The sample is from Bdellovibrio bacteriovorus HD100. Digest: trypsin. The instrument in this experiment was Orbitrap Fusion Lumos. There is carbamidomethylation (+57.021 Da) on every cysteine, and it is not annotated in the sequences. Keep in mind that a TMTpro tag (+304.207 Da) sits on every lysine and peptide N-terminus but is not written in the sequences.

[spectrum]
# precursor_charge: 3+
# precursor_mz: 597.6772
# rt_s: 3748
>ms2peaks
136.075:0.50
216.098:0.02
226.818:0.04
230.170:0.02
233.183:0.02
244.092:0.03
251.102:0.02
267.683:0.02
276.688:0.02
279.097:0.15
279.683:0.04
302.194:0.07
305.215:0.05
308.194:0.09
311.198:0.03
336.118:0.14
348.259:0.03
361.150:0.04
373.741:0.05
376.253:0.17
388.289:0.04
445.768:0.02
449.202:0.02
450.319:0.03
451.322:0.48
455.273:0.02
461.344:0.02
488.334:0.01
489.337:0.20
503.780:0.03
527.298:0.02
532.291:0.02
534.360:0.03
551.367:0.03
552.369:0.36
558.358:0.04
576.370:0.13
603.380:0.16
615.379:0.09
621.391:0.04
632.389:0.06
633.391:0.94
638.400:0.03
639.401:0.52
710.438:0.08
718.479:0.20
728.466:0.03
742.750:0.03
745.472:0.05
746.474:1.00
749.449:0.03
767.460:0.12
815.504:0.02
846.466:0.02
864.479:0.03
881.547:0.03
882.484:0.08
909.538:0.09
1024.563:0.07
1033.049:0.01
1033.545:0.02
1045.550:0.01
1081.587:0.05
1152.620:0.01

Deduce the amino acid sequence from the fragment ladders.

From precursor m/z 597.6772 and charge 3+, the neutral mass comes to 1790.010 Da.

The y-ion series, read from the C-terminus, with a start of 19.018 (water plus a proton):
y1 451.322: +432.304 = K(+304.21)
y2 552.369: +101.047 = T
y3 639.401: +87.032 = S
y4 710.438: +71.037 = A
y5 767.460: +57.022 = G
y6 882.484: +115.024 = D
y7 1045.550: +163.066 = Y
Between the last y ion and the whole peptide (MH+): 745.47 = a gap, not read here

The b series is read from the N-terminus and starts from a proton (1.007):
b1 376.253: +375.246 = A with the terminal +304.21
b2 489.337: +113.084 = L/I
b3 576.370: +87.033 = S
b4 633.391: +57.021 = G
b5 746.474: +113.083 = L/I
b6 909.538: +163.064 = Y
b7 1024.563: +115.025 = D
b8 1081.587: +57.024 = G
b9 1152.620: +71.033 = A
Step from the last b ion to MH+ less water: 620.39 = a gap, not read here

The peptide comes out as AISGLYDGASTK, calculated mass 1790.007 Da. Note that the steps do not separate L from I.

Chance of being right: 99%
Marked peaks: 136.075 [imm Y], 216.098 [int GAS], 244.092 [int DGA], 251.102 [int YD-CO], 267.683 [y2-H2O 2+], 276.688 [y2 2+], 279.097 [int YD], 305.215 [tag ion], 311.198 [y3-H2O 2+], 336.118 [int YDG], 348.259 [a1], 376.253 [b1], 449.202 [int GLYD], 451.322 [y1], 461.344 [a2], 489.337 [b2], 534.360 [y2-H2O], 552.369 [y2], 558.358 [b3-H2O], 576.370 [b3], 615.379 [b4-H2O], 621.391 [y3-H2O], 633.391 [b4], 639.401 [y3], 710.438 [y4], 718.479 [a5], 728.466 [b5-H2O], 746.474 [b5], 749.449 [y5-H2O], 767.460 [y5], 864.479 [y6-H2O], 881.547 [a6], 882.484 [y6], 909.538 [b6], 1024.563 [b7], 1045.550 [y7], 1081.587 [b8], 1152.620 [b9]